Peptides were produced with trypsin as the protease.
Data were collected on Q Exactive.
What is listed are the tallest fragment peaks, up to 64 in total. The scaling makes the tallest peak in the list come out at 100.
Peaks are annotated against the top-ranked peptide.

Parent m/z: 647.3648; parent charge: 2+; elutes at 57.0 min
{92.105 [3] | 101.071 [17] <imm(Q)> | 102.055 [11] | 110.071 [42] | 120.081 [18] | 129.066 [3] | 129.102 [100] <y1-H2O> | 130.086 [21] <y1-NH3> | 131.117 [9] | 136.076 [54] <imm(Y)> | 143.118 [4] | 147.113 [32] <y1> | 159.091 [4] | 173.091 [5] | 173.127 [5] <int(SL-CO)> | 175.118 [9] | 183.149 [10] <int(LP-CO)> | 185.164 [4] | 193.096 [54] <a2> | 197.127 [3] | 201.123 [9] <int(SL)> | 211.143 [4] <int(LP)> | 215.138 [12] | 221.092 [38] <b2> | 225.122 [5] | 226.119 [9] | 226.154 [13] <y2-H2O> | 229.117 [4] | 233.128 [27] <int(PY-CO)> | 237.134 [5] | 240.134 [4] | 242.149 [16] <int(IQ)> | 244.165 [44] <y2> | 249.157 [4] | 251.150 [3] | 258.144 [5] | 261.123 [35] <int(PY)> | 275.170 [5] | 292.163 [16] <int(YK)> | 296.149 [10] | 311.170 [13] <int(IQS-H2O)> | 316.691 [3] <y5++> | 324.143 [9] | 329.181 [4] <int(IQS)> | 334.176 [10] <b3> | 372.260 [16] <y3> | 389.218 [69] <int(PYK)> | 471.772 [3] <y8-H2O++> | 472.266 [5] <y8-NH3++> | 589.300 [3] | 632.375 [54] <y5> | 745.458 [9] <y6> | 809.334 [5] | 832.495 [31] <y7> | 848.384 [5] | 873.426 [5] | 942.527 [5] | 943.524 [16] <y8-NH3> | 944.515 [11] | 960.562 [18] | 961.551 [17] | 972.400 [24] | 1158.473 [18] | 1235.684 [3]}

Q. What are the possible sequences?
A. GYIQSLPYKPK
Probability correct: 0.99

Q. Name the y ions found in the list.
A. y1, y2, y3, y5, y6 and y7.